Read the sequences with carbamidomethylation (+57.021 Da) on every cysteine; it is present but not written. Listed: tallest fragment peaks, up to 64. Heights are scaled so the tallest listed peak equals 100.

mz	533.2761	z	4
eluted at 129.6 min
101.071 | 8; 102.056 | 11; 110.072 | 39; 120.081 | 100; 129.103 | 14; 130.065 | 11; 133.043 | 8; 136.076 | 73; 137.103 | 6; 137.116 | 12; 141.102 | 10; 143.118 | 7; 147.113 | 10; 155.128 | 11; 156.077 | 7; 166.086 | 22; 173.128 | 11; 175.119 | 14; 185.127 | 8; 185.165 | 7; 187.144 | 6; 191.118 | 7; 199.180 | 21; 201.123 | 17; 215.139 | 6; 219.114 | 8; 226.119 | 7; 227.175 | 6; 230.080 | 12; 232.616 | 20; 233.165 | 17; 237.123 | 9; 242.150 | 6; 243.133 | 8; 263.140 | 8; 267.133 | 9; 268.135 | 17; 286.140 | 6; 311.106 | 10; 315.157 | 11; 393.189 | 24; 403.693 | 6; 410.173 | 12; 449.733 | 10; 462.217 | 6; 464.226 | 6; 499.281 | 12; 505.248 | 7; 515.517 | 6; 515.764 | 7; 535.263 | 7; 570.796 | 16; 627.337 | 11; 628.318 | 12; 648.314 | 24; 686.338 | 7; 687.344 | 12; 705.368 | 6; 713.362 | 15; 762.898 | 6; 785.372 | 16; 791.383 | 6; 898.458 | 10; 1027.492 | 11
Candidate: APGTHAAVGDLLELHCEALR 99%
Mods: only the fixed ones
Elemental formula: C91H148N28O29S
Theoretical neutral mass: 2129.0688 Da
Mass error: +3.1 ppm
Share of listed intensity explained: 37%
Backbone bonds with an ion: 13 of 19
Protein: Fc receptor-like protein 5 (FCRL5, Q96RD9)
Protein's organism: Homo sapiens
Observed mass: 2129.075 Da
Fragment matches:
101.071 | 8 [unknown]; 102.056 | 11 [Imm-E]; 110.072 | 39 [Imm-H]; 120.081 | 100 [unknown]; 129.103 | 14 [unknown]; 130.065 | 11 [unknown]; 133.043 | 8 [Imm-C(cam)]; 136.076 | 73 [unknown]; 137.103 | 6 [unknown]; 137.116 | 12 [unknown]; 141.102 | 10 [a2]; 143.118 | 7 [unknown]; 147.113 | 10 [unknown]; 155.128 | 11 [unknown]; 156.077 | 7 [unknown]; 166.086 | 22 [unknown]; 173.128 | 11 [unknown]; 175.119 | 14 [y1]; 185.127 | 8 [unknown]; 185.165 | 7 [unknown]; 187.144 | 6 [unknown]; 191.118 | 7 [unknown]; 199.180 | 21 [unknown]; 201.123 | 17 [unknown]; 215.139 | 6 [unknown]; 219.114 | 8 [unknown]; 226.119 | 7 [b3]; 227.175 | 6 [unknown]; 230.080 | 12 [unknown]; 232.616 | 20 [b5++]; 233.165 | 17 [unknown]; 237.123 | 9 [unknown]; 242.150 | 6 [internal AAV]; 243.133 | 8 [unknown]; 263.140 | 8 [unknown]; 267.133 | 9 [unknown]; 268.135 | 17 [b6++]; 286.140 | 6 [internal GDL]; 311.106 | 10 [unknown]; 315.157 | 11 [unknown]; 393.189 | 24 [y6++]; 403.693 | 6 [unknown]; 410.173 | 12 [unknown]; 449.733 | 10 [y7++]; 462.217 | 6 [unknown]; 464.226 | 6 [b5]; 499.281 | 12 [unknown]; 505.248 | 7 [y8-H2O++]; 515.517 | 6 [y19++++]; 515.764 | 7 [y19++++ isotope]; 535.263 | 7 [b6]; 570.796 | 16 [y9++]; 627.337 | 11 [y10++]; 628.318 | 12 [unknown]; 648.314 | 24 [y5]; 686.338 | 7 [unknown]; 687.344 | 12 [unknown]; 705.368 | 6 [b8]; 713.362 | 15 [y12++]; 762.898 | 6 [y13++]; 785.372 | 16 [y6]; 791.383 | 6 [unknown]; 898.458 | 10 [y7]; 1027.492 | 11 [y8]

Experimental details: Biological source: Homo sapiens. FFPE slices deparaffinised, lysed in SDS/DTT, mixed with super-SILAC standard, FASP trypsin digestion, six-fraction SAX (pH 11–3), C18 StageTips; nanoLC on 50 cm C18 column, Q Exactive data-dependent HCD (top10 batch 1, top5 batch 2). Conditions of this sample: material: formalin-fixed paraffin-embedded tumor tissue; clinical group: diffuse large B-cell lymphoma; mixed: patient tumor and super-SILAC cell line standard; extract: tryptic peptides, strong anion exchange fractionation. Protease for the digest: trypsin. Tandem mass spectra were obtained by HCD.